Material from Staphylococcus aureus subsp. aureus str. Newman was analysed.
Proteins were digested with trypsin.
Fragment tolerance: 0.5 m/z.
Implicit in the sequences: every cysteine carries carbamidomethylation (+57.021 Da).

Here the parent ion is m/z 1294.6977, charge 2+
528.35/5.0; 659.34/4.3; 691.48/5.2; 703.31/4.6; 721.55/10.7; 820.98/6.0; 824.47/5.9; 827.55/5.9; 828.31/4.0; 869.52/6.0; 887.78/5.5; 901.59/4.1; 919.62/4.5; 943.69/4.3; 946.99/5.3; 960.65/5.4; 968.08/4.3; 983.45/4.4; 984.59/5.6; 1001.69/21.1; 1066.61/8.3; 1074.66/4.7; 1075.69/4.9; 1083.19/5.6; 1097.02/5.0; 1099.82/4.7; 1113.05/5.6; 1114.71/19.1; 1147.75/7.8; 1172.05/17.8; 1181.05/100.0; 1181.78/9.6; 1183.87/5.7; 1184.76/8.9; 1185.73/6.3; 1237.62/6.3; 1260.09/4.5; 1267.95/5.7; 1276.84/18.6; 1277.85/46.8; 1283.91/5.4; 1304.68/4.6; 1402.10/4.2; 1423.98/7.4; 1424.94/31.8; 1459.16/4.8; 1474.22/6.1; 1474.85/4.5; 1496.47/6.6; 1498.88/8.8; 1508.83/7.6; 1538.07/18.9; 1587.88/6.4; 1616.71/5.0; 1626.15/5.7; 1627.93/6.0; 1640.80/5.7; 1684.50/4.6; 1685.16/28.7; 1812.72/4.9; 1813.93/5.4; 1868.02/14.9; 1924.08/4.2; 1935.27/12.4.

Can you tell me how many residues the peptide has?
22 amino acid residues.

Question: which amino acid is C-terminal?
K (lysine).

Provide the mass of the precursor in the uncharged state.
2587.381 Da, calculated as (m/z − 1.00728) × 2.

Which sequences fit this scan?
NLPAEESYFLFYINR(+10.01)PSIIVGK(+8.01)
Match probability: 0.99

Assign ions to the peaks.
721.55 = y7, 887.78 = y8, 968.08 = y16(2+), 984.59 = y9-NH3, 1001.69 = y9, 1114.71 = y10, 1147.75 = b10-NH3, 1181.05 = y20(2+), 1277.85 = y11, 1424.94 = y12, 1474.85 = b12, 1538.07 = y13, 1587.88 = b13, 1685.16 = y14, 1868.02 = b15, 1935.27 = y16

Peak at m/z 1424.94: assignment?
That's y12 at m/z 1424.94, in other words the last 12 residues (FYINRPSIIVGK), charge 1+.

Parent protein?
Lipoate--protein ligase 1 (SAV1028, A0A0H3JR16), residues 25 to 46.

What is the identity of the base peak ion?
It is y20(2+) at m/z 1181.05: the last 20 residues (PAEESYFLFYINRPSIIVGK), charge 2+.